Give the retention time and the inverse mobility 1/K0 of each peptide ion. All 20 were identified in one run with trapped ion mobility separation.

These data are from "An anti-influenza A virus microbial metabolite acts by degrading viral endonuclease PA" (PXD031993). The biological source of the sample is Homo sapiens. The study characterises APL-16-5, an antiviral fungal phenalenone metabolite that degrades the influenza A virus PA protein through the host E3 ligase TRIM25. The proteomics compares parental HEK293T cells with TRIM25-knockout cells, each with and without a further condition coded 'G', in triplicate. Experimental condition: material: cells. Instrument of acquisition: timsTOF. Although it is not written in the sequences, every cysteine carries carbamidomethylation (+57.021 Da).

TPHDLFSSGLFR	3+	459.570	54.6	0.766
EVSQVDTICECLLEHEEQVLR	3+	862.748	74.2	1.070
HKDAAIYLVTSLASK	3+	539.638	47.8	0.837
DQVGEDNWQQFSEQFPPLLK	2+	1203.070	82.0	1.263
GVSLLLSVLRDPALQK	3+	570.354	76.6	0.830
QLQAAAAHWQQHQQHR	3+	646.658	8.9	0.910
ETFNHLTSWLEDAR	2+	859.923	59.6	1.099
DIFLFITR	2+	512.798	79.3	0.860
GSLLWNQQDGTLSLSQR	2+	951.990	58.2	1.155
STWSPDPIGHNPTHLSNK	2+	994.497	27.9	1.147
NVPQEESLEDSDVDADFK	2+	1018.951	42.4	1.159
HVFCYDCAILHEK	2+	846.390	33.9	1.129
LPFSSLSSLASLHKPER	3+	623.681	53.6	0.907
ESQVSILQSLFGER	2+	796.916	81.6	1.046
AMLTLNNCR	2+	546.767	27.3	0.878
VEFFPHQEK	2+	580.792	25.6	0.903
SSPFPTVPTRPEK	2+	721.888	30.3	0.999
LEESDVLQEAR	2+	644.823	30.9	0.946
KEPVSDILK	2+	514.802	22.1	0.867
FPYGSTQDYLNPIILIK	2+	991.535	83.1	1.183